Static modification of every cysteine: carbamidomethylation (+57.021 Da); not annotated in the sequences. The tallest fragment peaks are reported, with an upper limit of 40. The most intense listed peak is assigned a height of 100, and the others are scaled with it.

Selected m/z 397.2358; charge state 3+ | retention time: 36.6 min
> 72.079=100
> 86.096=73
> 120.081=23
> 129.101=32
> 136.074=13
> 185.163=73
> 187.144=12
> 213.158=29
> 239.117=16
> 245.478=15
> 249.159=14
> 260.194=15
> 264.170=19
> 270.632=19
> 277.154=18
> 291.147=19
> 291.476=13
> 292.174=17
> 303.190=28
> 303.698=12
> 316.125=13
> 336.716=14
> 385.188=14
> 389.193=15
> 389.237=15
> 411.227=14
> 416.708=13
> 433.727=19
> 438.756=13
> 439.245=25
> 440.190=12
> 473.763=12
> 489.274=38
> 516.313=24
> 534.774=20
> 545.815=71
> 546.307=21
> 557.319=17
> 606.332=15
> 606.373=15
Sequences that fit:
  VITHT[-18.0106]VPAELK | 55%
  VIT[-18.0106]HTVPAELK | 30%
The doubt is over which residue is modified.
Observed mass: 1188.686 Da
Peak annotations for the leading candidate:
72.08: imm. V
86.10: imm. L/I
129.10: y1-H2O
185.16: a2
213.16: b2
260.19: y2
389.24: y3
438.76: y8²⁺
489.27: y9²⁺
545.82: y10²⁺
557.32: y5

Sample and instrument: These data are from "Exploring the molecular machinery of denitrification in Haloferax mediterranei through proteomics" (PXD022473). Taxonomy: Haloferax mediterranei ATCC 33500. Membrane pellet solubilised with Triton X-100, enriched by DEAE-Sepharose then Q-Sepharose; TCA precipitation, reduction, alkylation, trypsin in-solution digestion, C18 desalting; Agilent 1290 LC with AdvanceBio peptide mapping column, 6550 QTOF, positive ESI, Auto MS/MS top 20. The proteins had been digested by trypsin. Peptide fragmentation: CID.